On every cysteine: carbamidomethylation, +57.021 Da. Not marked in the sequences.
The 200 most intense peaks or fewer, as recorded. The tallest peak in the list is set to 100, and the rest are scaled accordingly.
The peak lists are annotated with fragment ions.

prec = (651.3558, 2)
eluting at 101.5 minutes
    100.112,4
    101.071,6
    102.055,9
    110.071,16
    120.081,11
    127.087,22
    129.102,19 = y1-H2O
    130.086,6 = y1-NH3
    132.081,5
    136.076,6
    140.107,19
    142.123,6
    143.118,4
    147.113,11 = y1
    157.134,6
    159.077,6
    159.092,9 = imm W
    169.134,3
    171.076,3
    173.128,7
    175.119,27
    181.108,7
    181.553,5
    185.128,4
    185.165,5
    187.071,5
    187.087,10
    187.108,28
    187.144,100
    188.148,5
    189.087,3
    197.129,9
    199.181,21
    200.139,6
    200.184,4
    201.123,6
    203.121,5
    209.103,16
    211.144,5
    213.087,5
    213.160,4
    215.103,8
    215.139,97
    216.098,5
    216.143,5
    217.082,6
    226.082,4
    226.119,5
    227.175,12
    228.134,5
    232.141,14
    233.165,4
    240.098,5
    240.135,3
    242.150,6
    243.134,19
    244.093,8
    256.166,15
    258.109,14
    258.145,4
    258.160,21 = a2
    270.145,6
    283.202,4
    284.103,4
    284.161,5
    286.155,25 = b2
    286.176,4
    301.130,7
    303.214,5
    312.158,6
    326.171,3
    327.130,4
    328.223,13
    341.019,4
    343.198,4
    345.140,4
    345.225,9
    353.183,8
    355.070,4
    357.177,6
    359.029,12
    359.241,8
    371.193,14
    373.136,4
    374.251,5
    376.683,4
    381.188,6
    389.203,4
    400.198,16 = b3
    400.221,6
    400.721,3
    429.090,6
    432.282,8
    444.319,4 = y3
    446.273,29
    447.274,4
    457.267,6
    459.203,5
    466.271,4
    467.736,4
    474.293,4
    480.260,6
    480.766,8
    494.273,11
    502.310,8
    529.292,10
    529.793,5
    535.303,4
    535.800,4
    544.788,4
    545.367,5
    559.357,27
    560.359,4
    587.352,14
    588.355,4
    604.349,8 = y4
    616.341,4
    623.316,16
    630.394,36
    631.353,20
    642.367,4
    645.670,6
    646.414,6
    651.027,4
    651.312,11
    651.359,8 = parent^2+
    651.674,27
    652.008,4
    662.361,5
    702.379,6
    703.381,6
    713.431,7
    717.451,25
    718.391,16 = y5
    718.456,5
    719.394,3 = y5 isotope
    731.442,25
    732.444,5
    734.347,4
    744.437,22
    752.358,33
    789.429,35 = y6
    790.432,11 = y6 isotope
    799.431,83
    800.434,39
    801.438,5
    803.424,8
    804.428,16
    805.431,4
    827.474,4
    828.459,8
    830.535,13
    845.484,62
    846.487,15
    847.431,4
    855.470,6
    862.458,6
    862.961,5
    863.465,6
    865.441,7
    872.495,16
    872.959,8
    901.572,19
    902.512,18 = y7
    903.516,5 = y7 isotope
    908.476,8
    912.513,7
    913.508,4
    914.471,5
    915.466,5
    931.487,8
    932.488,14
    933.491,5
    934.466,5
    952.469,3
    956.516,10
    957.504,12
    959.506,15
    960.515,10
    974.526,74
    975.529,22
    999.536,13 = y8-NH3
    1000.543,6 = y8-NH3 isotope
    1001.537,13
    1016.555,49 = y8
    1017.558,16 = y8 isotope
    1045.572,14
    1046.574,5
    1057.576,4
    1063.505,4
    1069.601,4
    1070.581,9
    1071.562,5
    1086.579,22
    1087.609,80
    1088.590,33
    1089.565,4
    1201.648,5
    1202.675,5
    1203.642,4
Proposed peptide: VWNLANCK(prop)LK, 0.40

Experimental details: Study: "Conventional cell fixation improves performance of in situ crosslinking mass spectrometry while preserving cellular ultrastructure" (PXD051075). Species listed for the study: Escherichia coli and Homo sapiens. Conditions of this sample: strain: A549; material: cells; treatment: 4% formaldehyde fixation; dose: 1 mM labeling reagent; time: 30 min labeling; medium: Ham's F-12K with 10% FBS. The digesting enzyme was trypsin. Fragmentation was carried out by HCD, with Orbitrap Eclipse as the instrument.